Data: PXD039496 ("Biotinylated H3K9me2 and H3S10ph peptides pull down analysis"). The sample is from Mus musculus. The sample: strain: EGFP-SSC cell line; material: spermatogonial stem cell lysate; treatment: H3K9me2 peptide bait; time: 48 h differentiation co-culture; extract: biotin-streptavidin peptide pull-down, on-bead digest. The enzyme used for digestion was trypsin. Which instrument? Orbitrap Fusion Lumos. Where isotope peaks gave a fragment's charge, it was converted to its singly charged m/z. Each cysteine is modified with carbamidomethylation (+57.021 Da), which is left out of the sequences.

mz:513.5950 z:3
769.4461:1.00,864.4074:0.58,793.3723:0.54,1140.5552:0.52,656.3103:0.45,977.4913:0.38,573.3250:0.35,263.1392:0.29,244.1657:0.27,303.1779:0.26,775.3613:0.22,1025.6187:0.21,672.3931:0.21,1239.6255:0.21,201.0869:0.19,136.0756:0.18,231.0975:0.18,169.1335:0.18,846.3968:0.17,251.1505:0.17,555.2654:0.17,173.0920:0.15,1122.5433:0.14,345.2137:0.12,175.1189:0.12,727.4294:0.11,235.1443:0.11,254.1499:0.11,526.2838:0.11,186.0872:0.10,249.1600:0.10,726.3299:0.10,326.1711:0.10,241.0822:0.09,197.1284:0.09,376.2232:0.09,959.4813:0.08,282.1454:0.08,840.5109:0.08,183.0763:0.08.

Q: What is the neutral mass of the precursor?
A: 1537.763 Da, which is the difference m/z − 1.00728 multiplied by 3.

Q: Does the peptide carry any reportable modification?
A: No, none.

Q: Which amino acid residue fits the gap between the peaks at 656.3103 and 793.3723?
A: gap=137.0620; residue=histidine (H); residue mass=137.0589

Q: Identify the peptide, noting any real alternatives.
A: EAVVYLAHTHDGAR
ID confidence: secure
Alternative assignments: none in contention

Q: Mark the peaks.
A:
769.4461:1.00 unassigned,864.4074:0.58 y8,793.3723:0.54 y7,1140.5552:0.52 y10,656.3103:0.45 y6,977.4913:0.38 y9,573.3250:0.35 unassigned,263.1392:0.29 int VY,244.1657:0.27 unassigned,303.1779:0.26 y3,775.3613:0.22 y7-H2O,1025.6187:0.21 unassigned,672.3931:0.21 unassigned,1239.6255:0.21 y11,201.0869:0.19 b2,136.0756:0.18 imm. Y,231.0975:0.18 unassigned,169.1335:0.18 unassigned,846.3968:0.17 y8-H2O,251.1505:0.17 unassigned,555.2654:0.17 y5,173.0920:0.15 a2,1122.5433:0.14 y10-H2O,345.2137:0.12 unassigned,175.1189:0.12 y1,727.4294:0.11 unassigned,235.1443:0.11 int VY-CO,254.1499:0.11 unassigned,526.2838:0.11 unassigned,186.0872:0.10 unassigned,249.1600:0.10 unassigned,726.3299:0.10 unassigned,326.1711:0.10 unassigned,241.0822:0.09 unassigned,197.1284:0.09 unassigned,376.2232:0.09 int VYL,959.4813:0.08 y9-H2O,282.1454:0.08 b3-H2O,840.5109:0.08 unassigned,183.0763:0.08 b2-H2O.

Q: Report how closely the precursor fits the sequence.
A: Taking 513.5952 as the calculated m/z, the error equals -0.4 ppm.

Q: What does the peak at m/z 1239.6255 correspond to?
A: That's y11 at m/z 1239.6255, in other words the last 11 residues (VYLAHTHDGAR), charge 1+.

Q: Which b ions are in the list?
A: b2.